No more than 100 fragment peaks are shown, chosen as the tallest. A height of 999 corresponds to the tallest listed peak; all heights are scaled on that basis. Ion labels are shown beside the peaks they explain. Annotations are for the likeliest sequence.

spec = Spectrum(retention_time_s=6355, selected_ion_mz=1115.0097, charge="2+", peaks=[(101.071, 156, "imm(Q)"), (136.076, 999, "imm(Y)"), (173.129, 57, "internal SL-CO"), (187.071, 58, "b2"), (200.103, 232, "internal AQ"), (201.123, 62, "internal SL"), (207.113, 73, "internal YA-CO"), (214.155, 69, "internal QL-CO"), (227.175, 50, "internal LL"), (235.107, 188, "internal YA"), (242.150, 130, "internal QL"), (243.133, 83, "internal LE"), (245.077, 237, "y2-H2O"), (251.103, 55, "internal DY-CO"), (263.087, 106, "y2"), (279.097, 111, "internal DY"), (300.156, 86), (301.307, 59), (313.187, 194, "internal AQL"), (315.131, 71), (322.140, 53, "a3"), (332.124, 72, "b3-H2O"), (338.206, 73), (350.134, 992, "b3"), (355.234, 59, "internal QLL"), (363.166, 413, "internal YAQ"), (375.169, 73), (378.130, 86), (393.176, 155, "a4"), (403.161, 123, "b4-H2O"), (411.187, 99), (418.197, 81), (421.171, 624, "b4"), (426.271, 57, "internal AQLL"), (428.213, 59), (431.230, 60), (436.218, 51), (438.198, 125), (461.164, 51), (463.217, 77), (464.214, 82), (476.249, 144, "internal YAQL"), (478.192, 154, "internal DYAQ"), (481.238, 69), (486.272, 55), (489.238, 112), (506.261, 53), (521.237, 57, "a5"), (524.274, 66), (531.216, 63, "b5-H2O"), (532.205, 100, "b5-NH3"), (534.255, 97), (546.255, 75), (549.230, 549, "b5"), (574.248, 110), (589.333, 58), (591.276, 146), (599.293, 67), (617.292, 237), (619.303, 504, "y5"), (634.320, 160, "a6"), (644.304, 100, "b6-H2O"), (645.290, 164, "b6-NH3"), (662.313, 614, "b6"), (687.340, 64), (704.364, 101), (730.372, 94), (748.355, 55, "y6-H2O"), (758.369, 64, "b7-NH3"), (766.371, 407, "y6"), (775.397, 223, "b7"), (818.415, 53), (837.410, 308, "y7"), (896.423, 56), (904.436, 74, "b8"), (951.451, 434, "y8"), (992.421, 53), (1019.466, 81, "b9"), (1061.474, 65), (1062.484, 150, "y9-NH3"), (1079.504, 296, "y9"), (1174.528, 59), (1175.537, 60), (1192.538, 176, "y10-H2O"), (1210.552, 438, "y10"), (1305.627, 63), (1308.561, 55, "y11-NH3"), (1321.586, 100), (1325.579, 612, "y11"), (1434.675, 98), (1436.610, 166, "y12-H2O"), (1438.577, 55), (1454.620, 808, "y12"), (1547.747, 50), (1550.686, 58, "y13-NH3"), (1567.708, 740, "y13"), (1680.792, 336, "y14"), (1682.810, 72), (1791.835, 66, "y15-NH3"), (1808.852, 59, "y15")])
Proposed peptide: ADYAQLLEDMQNAFRSLED
Conf.: 99%
Modifications: none
Formula: C95H145N25O35S
Theoretical neutral mass: 2228.0056 Da
Explained intensity: 80%
Backbone bonds with an ion: 14 of 18
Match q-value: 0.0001
From protein: V-type proton ATPase catalytic subunit A (Atp6v1a, P50516)
Position in protein: 599-617
Measured neutral mass: 2228.005 Da
Order not fixed by the main ion series: A1-D2, R15-L17, E18-D19

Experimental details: The biological material was derived from Mus musculus. Conditions of this sample: strain: C57BL/10J; extract: SDS lysate, MED FASP LysC and trypsin digest. Proteolysis was carried out with trypsin. Instrument: Q Exactive HF; fragmentation: HCD.